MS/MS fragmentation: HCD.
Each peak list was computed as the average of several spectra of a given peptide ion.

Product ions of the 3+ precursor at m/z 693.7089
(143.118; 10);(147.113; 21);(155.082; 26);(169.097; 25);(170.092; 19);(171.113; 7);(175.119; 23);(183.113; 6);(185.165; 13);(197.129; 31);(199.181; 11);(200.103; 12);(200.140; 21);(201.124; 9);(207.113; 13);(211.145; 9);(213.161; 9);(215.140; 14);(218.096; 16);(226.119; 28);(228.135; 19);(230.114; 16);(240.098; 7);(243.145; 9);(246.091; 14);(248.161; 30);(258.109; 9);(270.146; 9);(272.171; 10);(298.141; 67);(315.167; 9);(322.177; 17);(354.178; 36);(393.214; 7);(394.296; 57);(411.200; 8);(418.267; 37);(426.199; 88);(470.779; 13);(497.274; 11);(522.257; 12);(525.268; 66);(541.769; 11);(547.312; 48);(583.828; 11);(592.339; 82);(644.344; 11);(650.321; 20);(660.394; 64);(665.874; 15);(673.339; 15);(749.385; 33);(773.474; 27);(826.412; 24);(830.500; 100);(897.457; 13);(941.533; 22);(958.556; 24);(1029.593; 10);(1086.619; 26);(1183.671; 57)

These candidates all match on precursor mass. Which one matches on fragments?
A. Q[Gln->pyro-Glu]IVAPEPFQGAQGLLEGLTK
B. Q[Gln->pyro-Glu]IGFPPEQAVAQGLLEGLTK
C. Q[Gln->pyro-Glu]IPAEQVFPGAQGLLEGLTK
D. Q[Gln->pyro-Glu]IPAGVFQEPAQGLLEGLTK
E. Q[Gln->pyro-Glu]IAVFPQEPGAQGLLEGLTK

C
Matching b and y ions: 10 for A, 9 for B, 18 for C, 11 for D and 12 for E.

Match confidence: 99%
Fragment annotation: 143.12 int GL-CO | 147.11 y1 | 155.08 int PG | 169.10 int PA | 171.11 int GL | 197.13 a2 | 200.10 int AQ | 200.14 int QV-CO | 201.12 y4-NH3++ | 207.11 b2-H2O | 211.15 int IP | 215.14 int LT | 226.12 int PGA | 228.14 int QV | 230.11 int EQ-CO | 240.10 int EQ-H2O | 248.16 y2 | 258.11 int EQ | 298.14 int PAE | 322.18 b3 | 354.18 int PGAQ | 393.21 b4 | 411.20 int PGAQG | 418.27 y4 | 426.20 int PAEQ | 470.78 y9-H2O++ | 522.26 b5 | 525.27 int PAEQV | 547.31 y5 | 583.83 y12-NH3++ | 592.34 y12++ | 650.32 b6 | 660.39 y6 | 665.87 y13++ | 749.39 b7 | 773.47 y7 | 830.50 y8 | 941.53 y9-NH3 | 958.56 y9 | 1029.59 y10 | 1086.62 y11 | 1183.67 y12